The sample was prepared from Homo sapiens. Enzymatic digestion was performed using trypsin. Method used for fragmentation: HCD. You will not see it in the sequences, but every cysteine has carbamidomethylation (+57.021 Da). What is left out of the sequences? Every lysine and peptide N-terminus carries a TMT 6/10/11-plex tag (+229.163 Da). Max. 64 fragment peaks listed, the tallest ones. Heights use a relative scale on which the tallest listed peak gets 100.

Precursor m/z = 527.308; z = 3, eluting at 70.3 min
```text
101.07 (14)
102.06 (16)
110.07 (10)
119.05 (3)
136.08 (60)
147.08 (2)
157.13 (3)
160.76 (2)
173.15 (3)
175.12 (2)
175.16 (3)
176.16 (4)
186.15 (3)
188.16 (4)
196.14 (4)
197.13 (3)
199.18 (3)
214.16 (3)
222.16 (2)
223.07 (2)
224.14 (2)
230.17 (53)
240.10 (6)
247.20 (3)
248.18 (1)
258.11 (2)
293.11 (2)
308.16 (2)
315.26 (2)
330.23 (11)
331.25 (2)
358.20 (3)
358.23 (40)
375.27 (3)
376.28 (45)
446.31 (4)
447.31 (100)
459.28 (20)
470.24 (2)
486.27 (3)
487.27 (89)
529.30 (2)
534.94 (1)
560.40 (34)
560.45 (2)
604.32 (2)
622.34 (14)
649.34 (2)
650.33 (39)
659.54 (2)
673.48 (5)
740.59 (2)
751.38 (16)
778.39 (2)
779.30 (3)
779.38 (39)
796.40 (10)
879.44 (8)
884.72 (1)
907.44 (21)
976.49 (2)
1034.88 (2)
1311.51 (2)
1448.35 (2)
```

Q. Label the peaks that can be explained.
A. y1 +K (376.28), y2 +A (447.31), y3 +I (560.40), y4 +L (673.48), b1 +Q (358.23), b2 +E (487.27), b3 +Y (650.33), b4 +E (779.38), b5 +Q (907.44), b2-NH3 (470.24), a1 (330.23), a2 (459.28), a3 (622.34), a4 (751.38), a5 (879.44), int(EQ-H2O) (240.10), int(EQ) (258.11), int(EY) (293.11), Q immonium (101.07), E immonium (102.06), Y immonium (136.08), whole tag (230.17)

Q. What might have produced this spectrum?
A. QEYEQLIAK
Estimated probability: 99%
Runners-up: none found

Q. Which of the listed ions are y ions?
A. y1, y2, y3 and y4.

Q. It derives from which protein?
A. Keratin, type I cytoskeletal 9 (KRT9, P35527), residues 328 to 336.